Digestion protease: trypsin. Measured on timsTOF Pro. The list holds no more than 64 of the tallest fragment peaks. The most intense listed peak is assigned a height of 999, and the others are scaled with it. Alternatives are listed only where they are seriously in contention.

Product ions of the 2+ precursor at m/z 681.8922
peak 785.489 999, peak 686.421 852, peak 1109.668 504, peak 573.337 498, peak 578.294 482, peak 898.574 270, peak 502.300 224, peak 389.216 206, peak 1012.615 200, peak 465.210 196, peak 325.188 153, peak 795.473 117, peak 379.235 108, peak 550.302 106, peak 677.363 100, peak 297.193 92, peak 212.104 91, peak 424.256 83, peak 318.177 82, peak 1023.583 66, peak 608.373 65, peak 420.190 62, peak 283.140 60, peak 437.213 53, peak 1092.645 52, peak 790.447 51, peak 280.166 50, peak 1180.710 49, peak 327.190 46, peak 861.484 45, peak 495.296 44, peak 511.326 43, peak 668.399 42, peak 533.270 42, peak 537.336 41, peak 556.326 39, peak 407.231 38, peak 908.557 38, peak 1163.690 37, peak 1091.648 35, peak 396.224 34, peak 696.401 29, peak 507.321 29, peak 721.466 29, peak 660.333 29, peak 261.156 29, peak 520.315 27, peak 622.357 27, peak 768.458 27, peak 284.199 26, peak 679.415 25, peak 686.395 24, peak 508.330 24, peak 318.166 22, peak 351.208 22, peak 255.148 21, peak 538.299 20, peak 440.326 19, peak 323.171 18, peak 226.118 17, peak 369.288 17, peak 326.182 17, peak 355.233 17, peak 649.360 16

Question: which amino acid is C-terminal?
Lysine, symbol K.

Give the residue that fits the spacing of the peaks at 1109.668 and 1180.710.
The match is alanine (A): gap 71.042, residue mass 71.037.

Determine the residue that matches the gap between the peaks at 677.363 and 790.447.
It works out to 113.084, which fits leucine or isoleucine (L/I) (residue mass 113.084).

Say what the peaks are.
y8 785.489, y7 686.421, y11 1109.668, y6 573.337, b6 578.294, y9 898.574, y5 502.300, y4 389.216, y10 1012.615, b5 465.210, PNI internal 325.188, a6 550.302, b7 677.363, PN internal 212.104, PNIV internal 424.256, y3 318.177, APN internal 283.140, a5 437.213, y11-17 1092.645, b8 790.447, y12 1180.710, b9 861.484, PNIVI internal 537.336, y12-17 1163.690, APNI internal 396.224, b7-17 660.333, y2 261.156, y8-17 768.458, VIA internal 284.199, a3 226.118

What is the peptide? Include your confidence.
[-17.0265]-QAAPNIVIALAGNK - very strong, 99%